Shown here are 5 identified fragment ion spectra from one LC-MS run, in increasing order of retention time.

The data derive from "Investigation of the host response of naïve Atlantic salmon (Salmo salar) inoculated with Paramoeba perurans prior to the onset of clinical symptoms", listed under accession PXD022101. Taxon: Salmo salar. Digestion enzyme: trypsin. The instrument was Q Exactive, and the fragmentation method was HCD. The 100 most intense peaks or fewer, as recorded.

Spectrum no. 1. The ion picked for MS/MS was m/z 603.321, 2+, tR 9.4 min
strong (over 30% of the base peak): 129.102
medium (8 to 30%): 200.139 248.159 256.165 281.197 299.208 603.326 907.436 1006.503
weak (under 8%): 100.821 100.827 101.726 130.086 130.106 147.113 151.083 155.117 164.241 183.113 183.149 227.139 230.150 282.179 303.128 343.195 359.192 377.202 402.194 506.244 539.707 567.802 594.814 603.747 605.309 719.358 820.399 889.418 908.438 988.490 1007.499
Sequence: AKVSTNVEETK (very strong, 99%)
Modified residues: none
Explained intensity: 86%
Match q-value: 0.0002
Species: Salmo salar
Measured neutral mass: 1204.627 Da
Order not shown by the fragments: none
Peaks accounted for:
- 129.102: y1-H2O
- 130.086: y1-NH3
- 130.106: y1-H2O+i
- 147.113: y1
- 183.113: b2-NH3
- 200.139: b2
- 230.150: y2-H2O
- 248.159: y2
- 281.197: b3-H2O
- 282.179: b3-NH3
- 299.208: b3
- 303.128: int STN
- 359.192: y3-H2O
- 377.202: y3
- 402.194: y7-NH3²⁺
- 506.244: y4
- 567.802: y10²⁺
- 594.814: prec-NH3²⁺
- 605.309: y5
- 719.358: y6
- 820.399: y7
- 889.418: y8-H2O
- 907.436: y8
- 908.438: y8+i
- 988.490: y9-H2O
- 1006.503: y9
- 1007.499: y9+i

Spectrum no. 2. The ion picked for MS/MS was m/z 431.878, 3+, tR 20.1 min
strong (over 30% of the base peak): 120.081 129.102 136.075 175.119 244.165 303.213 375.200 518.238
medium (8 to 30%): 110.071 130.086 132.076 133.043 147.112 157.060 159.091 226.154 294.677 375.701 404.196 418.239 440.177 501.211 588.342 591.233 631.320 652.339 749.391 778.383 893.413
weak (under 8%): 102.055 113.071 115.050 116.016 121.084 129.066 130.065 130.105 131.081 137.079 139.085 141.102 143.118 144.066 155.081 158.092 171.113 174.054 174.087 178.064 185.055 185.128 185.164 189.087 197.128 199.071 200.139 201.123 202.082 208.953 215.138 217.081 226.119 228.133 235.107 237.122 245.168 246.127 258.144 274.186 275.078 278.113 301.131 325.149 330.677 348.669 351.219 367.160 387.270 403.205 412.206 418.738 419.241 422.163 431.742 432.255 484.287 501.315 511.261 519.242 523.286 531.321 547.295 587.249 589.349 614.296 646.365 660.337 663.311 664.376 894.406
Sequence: NSAKDFLNC(+57.02)PK (very strong, 99%)
Modified residues: carbamidomethylation on C9
Explained intensity: 45%
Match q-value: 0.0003
Species: Salmo salar
Measured neutral mass: 1292.612 Da
Order not shown by the fragments: N1-S2
Peaks accounted for:
- 120.081: Imm-F
- 121.084: Imm-F+i
- 129.102: y1-H2O
- 130.086: y1-NH3
- 130.105: y1-H2O+i
- 133.043: Imm-C(cam)
- 147.112: y1
- 174.087: a2
- 185.055: b2-NH3
- 202.082: b2
- 226.154: y2-H2O
- 244.165: y2
- 245.168: y2+i
- 375.200: int FLN
- 404.196: y3
- 501.211: y4-NH3
- 511.261: y8²⁺
- 518.238: y4
- 519.242: y4+i
- 614.296: y5-NH3
- 631.320: y5
- 663.311: b6
- 778.383: y6
- 893.413: y7

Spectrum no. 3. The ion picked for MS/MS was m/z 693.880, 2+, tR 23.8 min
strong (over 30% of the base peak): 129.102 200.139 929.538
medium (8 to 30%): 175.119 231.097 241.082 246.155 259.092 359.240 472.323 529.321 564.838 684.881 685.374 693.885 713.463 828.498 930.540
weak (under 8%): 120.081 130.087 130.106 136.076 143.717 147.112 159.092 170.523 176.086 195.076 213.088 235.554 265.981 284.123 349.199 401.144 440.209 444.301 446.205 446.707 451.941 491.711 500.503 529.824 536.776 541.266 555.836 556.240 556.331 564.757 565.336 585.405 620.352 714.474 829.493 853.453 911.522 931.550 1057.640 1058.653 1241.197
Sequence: EEAKTDQLILAR (very strong, 99%)
Modified residues: none
Explained intensity: 60%
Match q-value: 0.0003
Species: Salmo salar
Measured neutral mass: 1385.745 Da
Order not shown by the fragments: none
Peaks accounted for:
- 175.119: y1
- 200.139: int AK
- 231.097: a2
- 241.082: b2-H2O
- 246.155: y2
- 259.092: b2
- 359.240: y3
- 440.209: b4-H2O
- 472.323: y4
- 529.321: y9²⁺
- 529.824: y9²⁺+i
- 541.266: b5-H2O
- 555.836: y10-H2O²⁺
- 564.838: y10²⁺
- 565.336: y10²⁺+i
- 585.405: y5
- 620.352: y11-H2O²⁺
- 684.881: prec-H2O²⁺
- 693.885: prec²⁺
- 713.463: y6
- 828.498: y7
- 911.522: y8-H2O
- 929.538: y8
- 930.540: y8+i
- 931.550: y8+2i
- 1057.640: y9
- 1058.653: y9+i

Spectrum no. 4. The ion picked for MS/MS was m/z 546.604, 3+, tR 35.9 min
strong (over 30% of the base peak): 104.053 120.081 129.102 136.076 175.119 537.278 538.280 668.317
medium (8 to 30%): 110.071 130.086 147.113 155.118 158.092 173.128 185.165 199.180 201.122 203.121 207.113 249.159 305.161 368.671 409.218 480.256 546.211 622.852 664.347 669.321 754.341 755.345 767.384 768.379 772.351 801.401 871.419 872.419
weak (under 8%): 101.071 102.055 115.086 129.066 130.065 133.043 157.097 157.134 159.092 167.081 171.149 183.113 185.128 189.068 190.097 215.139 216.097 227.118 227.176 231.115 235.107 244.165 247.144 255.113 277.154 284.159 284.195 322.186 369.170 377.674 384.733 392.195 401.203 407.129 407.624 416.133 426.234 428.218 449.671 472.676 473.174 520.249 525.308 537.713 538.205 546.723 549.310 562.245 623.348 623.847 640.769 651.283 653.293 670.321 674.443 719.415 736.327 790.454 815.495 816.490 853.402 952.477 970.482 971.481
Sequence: KYDYTTVVMGASFR (very strong, 99%)
Modified residues: none
Explained intensity: 59%
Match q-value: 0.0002
Measured neutral mass: 1636.790 Da
Order not shown by the fragments: K1-T6
Peaks accounted for:
- 101.071: int GA-CO
- 104.053: Imm-M
- 120.081: Imm-F
- 129.066: int GA
- 136.076: Imm-Y
- 158.092: y1-NH3
- 173.128: int TV-CO
- 175.119: y1
- 183.113: int TV-H2O
- 189.068: int MG
- 201.122: int TV
- 203.121: int VM-CO
- 207.113: int SF-CO
- 216.097: int GAS
- 231.115: int VM
- 235.107: int SF
- 305.161: y2-NH3
- 322.186: y2
- 377.674: b6-H2O²⁺
- 392.195: y3-NH3
- 409.218: y3
- 480.256: y4
- 520.249: y5-NH3
- 537.278: y5
- 538.280: y5+i
- 651.283: y6-NH3
- 653.293: b5-H2O
- 668.317: y6
- 669.321: y6+i
- 670.321: y6+2i
- 754.341: b6-H2O
- 755.345: b6-H2O+i
- 767.384: y7
- 772.351: b6
- 853.402: b7-H2O
- 871.419: b7
- 872.419: b7+i
- 952.477: b8-H2O
- 970.482: b8
- 971.481: b8+i

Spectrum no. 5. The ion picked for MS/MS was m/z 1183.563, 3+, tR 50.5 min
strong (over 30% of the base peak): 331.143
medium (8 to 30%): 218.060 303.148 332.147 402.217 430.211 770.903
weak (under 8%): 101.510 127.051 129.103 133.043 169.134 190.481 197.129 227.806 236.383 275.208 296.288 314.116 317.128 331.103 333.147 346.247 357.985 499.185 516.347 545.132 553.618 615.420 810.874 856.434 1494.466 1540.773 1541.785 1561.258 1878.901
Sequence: C(+57.02)GLVPVMVEQYDADLC(+57.02)SAPGEASSYYAVAVAKK (strong, 90%)
Modified residues: carbamidomethylation on C1 and carbamidomethylation on C16
Explained intensity: 78%
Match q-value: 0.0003
Measured neutral mass: 3547.667 Da
Order not shown by the fragments: C1-G2, P5-V8, E9-A18, P19-A27, A29-V30
Peaks accounted for:
- 129.103: y1-H2O
- 133.043: a1
- 169.134: int VP-CO
- 197.129: int VP
- 218.060: b2
- 275.208: y2
- 303.148: a3
- 331.143: b3
- 332.147: b3+i
- 346.247: y3
- 402.217: a4
- 430.211: b4
- 516.347: y5
- 615.420: y6
- 770.903: y15²⁺
- 856.434: b8